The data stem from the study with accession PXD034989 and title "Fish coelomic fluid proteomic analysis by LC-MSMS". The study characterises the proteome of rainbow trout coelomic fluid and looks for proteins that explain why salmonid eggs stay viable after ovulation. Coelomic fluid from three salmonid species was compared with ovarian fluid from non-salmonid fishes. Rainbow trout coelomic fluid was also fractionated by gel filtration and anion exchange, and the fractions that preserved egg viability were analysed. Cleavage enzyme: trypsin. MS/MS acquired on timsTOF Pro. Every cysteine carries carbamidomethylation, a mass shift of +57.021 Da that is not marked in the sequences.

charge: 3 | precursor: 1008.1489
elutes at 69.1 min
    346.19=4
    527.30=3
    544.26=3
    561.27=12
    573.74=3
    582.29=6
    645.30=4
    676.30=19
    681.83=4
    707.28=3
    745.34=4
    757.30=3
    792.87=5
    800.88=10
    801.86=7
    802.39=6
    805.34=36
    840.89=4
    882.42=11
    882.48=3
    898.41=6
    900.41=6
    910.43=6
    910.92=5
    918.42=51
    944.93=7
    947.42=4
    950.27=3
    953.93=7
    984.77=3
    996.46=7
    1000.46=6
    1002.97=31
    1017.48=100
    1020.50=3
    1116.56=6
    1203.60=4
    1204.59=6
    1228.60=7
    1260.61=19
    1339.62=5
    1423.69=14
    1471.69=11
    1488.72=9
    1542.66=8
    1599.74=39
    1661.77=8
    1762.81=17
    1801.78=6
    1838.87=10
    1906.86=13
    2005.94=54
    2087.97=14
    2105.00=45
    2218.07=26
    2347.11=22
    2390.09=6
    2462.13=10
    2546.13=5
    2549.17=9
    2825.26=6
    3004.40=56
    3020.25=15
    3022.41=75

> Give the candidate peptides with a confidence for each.
VVTM(+15.99)DTHFAPLDQQYGSVVLEDSQGNR
Match probability: 99%
Other contenders: none

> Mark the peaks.
| m/z | ion |
|---|---|
| 3022.41 | p |
| 2005.94 | b18 |
| 918.42 | y8 |
| 2105.00 | b19 |
| 1599.74 | b14 |
| 805.34 | y7 |
| 1002.97 | y18++ |
| 2218.07 | b20 |
| 2347.11 | b21 |
| 1260.61 | y12 |
| 676.30 | y6 |
| 1762.81 | b15 |
| 1423.69 | y13 |
| 2087.97 | b19-NH3 |
| 1906.86 | b17 |
| 561.27 | y5 |
| 1471.69 | b13 |
| 2462.13 | b22 |
| 2549.17 | b23 |
| 1661.77 | y15-H2O |
| 1228.60 | b11 |
| 944.93 | b17-H2O++ |
| 953.93 | b17++ |
| 1000.46 | b9-H2O |
| 1116.56 | y10 |
| 582.29 | int PLDQQ |
| 900.41 | y8-H2O |
| 910.43 | b16++ |
| 947.42 | b8 |
| 1203.60 | y11 |
| 346.19 | y3 |
| 645.30 | b6-H2O |